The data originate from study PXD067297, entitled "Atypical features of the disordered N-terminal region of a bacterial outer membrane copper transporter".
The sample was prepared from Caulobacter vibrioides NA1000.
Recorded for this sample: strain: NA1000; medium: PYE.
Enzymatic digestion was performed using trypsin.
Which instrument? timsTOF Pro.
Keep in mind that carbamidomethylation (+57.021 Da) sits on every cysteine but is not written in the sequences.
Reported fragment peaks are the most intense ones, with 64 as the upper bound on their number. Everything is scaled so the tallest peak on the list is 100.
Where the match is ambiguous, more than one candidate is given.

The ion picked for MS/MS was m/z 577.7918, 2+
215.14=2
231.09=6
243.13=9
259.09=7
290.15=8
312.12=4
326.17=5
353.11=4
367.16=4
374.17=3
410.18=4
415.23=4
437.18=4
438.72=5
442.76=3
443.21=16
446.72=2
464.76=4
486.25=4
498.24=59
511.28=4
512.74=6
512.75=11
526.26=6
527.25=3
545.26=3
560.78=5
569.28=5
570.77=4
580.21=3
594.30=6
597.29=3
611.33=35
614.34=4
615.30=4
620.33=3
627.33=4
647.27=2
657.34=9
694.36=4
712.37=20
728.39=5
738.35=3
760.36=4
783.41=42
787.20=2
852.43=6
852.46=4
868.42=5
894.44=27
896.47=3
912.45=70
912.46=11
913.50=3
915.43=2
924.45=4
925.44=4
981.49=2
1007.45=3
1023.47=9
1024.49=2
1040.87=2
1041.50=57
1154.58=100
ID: IEEATLAHDR (confidence 99%)
Modifications: none
Formula: C48H79N15O18
Explained intensity: 76%
Cleavages seen: 8 of 9
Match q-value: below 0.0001
Source protein: MarR-family transcriptional regulator (CCNA_02474, A0A0H3C962)
Protein's organism: Caulobacter vibrioides
Explained peaks: 215.14 is a2; 243.13 is b2; 259.09 is internal EE; 290.15 is y2; 410.18 is y3-NH3; 443.21 is b4; 498.24 is y4; 512.74 is y9-NH3²⁺; 526.26 is b5-H2O; 569.28 is prec-NH3²⁺; 594.30 is y5-NH3; 611.33 is y5; 657.34 is b6; 694.36 is y6-H2O; 712.37 is y6; 728.39 is b7; 783.41 is y7; 894.44 is y8-H2O; 912.45 is y8; 1023.47 is y9-H2O; 1041.50 is y9; 1154.58 is prec